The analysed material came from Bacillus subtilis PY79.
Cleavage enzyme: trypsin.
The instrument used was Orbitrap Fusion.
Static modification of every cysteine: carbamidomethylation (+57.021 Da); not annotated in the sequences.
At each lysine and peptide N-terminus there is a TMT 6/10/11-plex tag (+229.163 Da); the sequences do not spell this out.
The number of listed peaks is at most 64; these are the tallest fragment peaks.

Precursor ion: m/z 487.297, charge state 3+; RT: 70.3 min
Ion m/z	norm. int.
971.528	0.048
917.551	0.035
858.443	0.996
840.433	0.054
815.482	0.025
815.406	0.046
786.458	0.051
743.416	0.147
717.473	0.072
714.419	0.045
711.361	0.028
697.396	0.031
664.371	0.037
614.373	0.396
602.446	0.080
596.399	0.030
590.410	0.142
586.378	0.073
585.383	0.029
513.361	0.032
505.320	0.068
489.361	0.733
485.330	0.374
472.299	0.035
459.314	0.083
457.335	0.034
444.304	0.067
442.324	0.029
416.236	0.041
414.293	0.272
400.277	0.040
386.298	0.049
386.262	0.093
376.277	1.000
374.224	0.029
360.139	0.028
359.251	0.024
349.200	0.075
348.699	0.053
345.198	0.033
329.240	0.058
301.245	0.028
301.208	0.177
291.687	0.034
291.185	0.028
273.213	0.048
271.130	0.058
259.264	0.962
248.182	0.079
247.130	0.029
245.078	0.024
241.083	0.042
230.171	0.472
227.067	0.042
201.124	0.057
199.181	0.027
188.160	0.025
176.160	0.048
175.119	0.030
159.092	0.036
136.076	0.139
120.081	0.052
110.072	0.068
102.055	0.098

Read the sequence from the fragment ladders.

Neutral precursor mass: 1458.869 Da, from m/z 487.297 at charge 3+.

Series: y; read from: C-terminus; start: water plus a proton (19.018):
y1 376.277: +357.259 = K(+229.16)
y2 489.361: +113.084 = L/I
y3 602.446: +113.085 = L/I
y4 717.473: +115.027 = D
Taking the last y ion from MH+ leaves 742.40 = an open gap

Reading from the N-terminal end, the b series starts at a proton (1.007):
b1 301.208: +300.201 = A with the terminal +229.16
b2 414.293: +113.085 = L/I
b3 485.330: +71.037 = A
b4 614.373: +129.043 = E
b5 743.416: +129.043 = E
b6 858.443: +115.027 = D
b7 971.528: +113.085 = L/I
From the last b ion to the whole peptide (MH+ - H2O): 470.34 = a gap, perhaps K(+229.16) + L/I

This spectrum was matched to ALAEEDLLK, which has a computed mass of 1458.870 Da. The mass differences alone cannot distinguish L from I.

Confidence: 99%
Marked peaks: 102.055 -> E immonium; 227.067 -> int. ED-H2O; 230.171 -> intact tag; 245.078 -> int. ED; 273.213 -> a1; 301.208 -> b1; 359.251 -> y1-NH3; 376.277 -> y1; 386.298 -> a2; 414.293 -> b2; 457.335 -> a3; 485.330 -> b3; 489.361 -> y2; 586.378 -> a4; 602.446 -> y3; 614.373 -> b4; 717.473 -> y4; 743.416 -> b5; 840.433 -> b6-H2O; 858.443 -> b6; 971.528 -> b7